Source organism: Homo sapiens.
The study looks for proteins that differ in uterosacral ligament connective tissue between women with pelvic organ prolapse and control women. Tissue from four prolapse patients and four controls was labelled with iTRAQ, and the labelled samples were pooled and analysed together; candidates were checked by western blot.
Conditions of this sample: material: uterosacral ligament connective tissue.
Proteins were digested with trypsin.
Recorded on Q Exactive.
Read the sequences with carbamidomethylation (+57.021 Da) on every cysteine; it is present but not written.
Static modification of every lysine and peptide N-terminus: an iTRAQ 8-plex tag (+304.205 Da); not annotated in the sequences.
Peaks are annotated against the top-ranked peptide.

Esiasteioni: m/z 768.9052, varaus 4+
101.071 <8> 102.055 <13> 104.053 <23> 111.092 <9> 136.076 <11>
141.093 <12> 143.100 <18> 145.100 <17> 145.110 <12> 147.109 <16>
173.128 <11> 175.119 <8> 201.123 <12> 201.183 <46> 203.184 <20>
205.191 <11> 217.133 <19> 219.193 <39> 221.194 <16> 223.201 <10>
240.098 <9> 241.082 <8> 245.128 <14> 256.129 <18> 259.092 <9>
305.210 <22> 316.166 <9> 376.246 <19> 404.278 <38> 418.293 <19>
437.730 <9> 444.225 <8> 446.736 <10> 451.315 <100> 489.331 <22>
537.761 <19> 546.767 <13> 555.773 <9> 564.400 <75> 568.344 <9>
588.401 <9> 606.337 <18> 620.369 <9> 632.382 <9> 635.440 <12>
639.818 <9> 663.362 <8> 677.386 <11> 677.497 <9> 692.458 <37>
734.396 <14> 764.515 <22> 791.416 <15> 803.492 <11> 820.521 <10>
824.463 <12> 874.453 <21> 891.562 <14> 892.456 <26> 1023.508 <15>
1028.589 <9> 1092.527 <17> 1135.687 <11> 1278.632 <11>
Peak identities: y1 (451.315) | y2 (564.400) | y3 (635.440) | y4 (692.458) | y5 (820.521) | y6 (891.562) | y8 (1135.687) | y8^2 (568.344) | b1 (404.278) | b3 (606.337) | b4 (663.362) | b5 (734.396) | b6 (791.416) | b7 (892.456) | b8 (1023.508) | y5-NH3 (803.492) | b7-H2O (874.453) | b9-H2O (1092.527) | b11-H2O (1278.632) | int SL-CO (173.128) | int SL (201.123) | int PF-CO (217.133) | int PF (245.128) | int PFA (316.166) | int PFAQ (444.225) | imm Q (101.071) | imm E (102.055) | imm M (104.053) | cleaved tag (305.210)
Peptide matches: {"VSN(+0.98)GAGTMSVSLVADENPFAQGALK": "confident, 98%"}
PTMs: deamidation on N3 | Elemental formula: C119[13C]14H218N34[15N]2O44S | Theoretical neutral mass: 3071.6059 Da | Precursor mass error: -4.6 ppm | Matched intensity: 54% | From protein: Gelsolin (GSN, P06396) | Protein positions: 303-327 | Neutral mass: 3071.592 Da | Order not shown by the fragments: S2-N3, S9-N17, P18-F19